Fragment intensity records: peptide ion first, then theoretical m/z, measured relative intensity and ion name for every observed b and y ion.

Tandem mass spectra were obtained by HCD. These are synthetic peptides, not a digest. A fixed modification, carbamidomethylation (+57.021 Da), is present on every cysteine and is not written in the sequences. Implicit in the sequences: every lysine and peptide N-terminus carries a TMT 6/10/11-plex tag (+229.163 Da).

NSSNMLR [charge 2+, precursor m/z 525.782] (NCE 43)
175.119 = 71 <y1>
288.203 = 7 <y2>
344.213 = 12 <b1>
431.245 = 7 <b2>
518.277 = 21 <b3>
533.286 = 5 <y4>
620.318 = 7 <y5>
632.320 = 100 <b4>
707.350 = 11 <y6>
763.361 = 32 <b5>

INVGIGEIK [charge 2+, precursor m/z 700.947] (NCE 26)
343.254 = 85 <b1>
376.276 = 46 <y1>
457.297 = 46 <b2>
489.360 = 54 <y2>
556.366 = 62 <b3>
613.387 = 31 <b4>
618.402 = 8 <y3>
675.424 = 77 <y4>
726.471 = 54 <b5>
783.493 = 8 <b6>
788.508 = 15 <y5>
845.529 = 100 <y6>
912.535 = 46 <b7>
944.598 = 23 <y7>
1025.619 = 31 <b8>
1058.641 = 92 <y8>

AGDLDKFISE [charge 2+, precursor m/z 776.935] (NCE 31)
148.060 = 2 <y1>
235.092 = 3 <y2>
301.207 = 21 <b1>
358.229 = 5 <b2>
473.256 = 78 <b3>
529.816 = 24 <b6^2+>
586.340 = 6 <b4>
603.350 = 65 <b7^2+>
659.892 = 100 <b8^2+>
701.367 = 72 <b5>
703.408 = 45 <b9^2+>
852.503 = 45 <y5>
967.530 = 5 <y6>
1080.614 = 22 <y7>
1252.662 = 6 <y9>

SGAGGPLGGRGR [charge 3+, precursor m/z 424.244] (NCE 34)
175.119 = 11 <y1>
232.140 = 4 <y2>
317.202 = 2 <b1>
356.714 = 9 <y7^2+>
374.224 = 4 <b2>
385.224 = 5 <y8^2+>
413.735 = 5 <y9^2+>
445.263 = 12 <y4>
449.254 = 3 <y10^2+>
477.765 = 13 <y11^2+>
502.284 = 25 <y5>
520.296 = 4 <b10^2+>
559.304 = 100 <b5>
615.369 = 4 <y6>
712.421 = 3 <y7>
769.443 = 2 <y8>

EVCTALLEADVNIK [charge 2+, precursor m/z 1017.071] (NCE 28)
359.213 = 3 <b1>
376.276 = 4 <y1>
458.281 = 2 <b2>
489.360 = 1 <y2>
603.403 = 2 <y3>
618.312 = 1 <b3>
702.471 = 4 <y4>
719.360 = 1 <b4>
790.397 = 2 <b5>
888.535 = 2 <y6>
903.481 = 2 <b6>
1016.565 = 11 <b7>
1017.578 = 100 <y7>
1130.662 = 1 <y8>
1331.671 = 1 <b10>

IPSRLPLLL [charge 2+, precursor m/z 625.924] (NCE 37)
132.102 = 3 <y1>
245.186 = 11 <y2>
342.224 = 26 <b4^2+>
343.254 = 86 <b1>
398.766 = 6 <b5^2+>
447.292 = 6 <b6^2+>
455.323 = 9 <y4>
503.834 = 23 <b7^2+>
560.376 = 29 <b8^2+>
796.524 = 3 <b5>
908.593 = 100 <y8>
1006.661 = 3 <b7>

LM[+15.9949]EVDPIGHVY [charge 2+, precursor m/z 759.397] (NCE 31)
182.081 = 2 <y1>
281.150 = 4 <y2>
343.254 = 5 <b1>
418.208 = 13 <y3>
475.230 = 13 <y4>
490.290 = 2 <b2>
588.314 = 1 <y5>
619.332 = 69 <b3>
668.860 = 21 <b10^2+>
685.367 = 27 <y6>
718.401 = 13 <b4>
800.394 = 2 <y7>
833.428 = 100 <b5>
930.480 = 10 <b6>
1043.564 = 38 <b7>
1100.586 = 99 <b8>
1237.645 = 1 <b9>

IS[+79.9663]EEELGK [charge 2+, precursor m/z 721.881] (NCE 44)
343.254 = 83 <b1>
376.276 = 58 <y1>
433.297 = 100 <y2>
510.253 = 2 <b2>
546.381 = 58 <y3>
675.424 = 22 <y4>
804.466 = 13 <y5>
933.509 = 6 <y6>